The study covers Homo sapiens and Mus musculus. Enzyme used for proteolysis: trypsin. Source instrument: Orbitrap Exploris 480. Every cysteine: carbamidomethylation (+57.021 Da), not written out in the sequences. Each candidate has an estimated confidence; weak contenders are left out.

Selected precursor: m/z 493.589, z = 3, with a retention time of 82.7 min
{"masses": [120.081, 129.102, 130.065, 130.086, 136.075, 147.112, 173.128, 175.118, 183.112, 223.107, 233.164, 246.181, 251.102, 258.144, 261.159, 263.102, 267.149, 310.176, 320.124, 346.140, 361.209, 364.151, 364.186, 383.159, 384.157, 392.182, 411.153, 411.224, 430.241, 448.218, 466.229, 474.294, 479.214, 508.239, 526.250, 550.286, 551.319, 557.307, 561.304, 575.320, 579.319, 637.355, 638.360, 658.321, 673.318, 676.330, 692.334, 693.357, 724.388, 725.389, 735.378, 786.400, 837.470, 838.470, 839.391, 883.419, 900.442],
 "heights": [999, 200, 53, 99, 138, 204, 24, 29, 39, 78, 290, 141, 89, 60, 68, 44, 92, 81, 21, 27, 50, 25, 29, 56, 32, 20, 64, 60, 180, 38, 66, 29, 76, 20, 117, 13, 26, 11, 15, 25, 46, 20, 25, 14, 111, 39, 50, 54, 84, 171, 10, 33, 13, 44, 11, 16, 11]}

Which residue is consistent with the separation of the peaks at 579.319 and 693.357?
The gap equals 114.038 and corresponds to asparagine (N), which has a residue mass of 114.043.

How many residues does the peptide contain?
Peptide length = 12 residues.

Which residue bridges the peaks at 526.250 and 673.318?
The residue matching the gap of 147.068 is phenylalanine (F), residue mass 147.068.

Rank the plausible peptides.
KYSSLNLFDTYK (prob. 99%)

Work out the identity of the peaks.
m/z 120.08: immonium F
m/z 129.10: y1-H2O
m/z 130.09: y1-NH3
m/z 136.08: immonium Y
m/z 147.11: y1
m/z 223.11: int. YS-CO
m/z 233.16: int. LF-CO
m/z 251.10: int. YS
m/z 261.16: int. LF
m/z 263.10: int. FD
m/z 310.18: y2
m/z 346.14: int. FDT-H2O
m/z 364.15: int. FDT
m/z 411.22: y3
m/z 448.22: b4-H2O
m/z 466.23: b4
m/z 508.24: y4-H2O
m/z 526.25: y4
m/z 551.32: a5
m/z 561.30: b5-H2O
m/z 579.32: b5
m/z 673.32: y5
m/z 676.33: b6-NH3
m/z 693.36: b6
m/z 786.40: y6
m/z 883.42: y7-NH3
m/z 900.44: y7

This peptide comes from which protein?
Protein PRRC2A (PRRC2A, P48634, Homo sapiens), residues 16 to 27; the same sequence is also encoded elsewhere (other genes: 1).

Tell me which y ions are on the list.
y1, y2, y3, y4, y5, y6 and y7.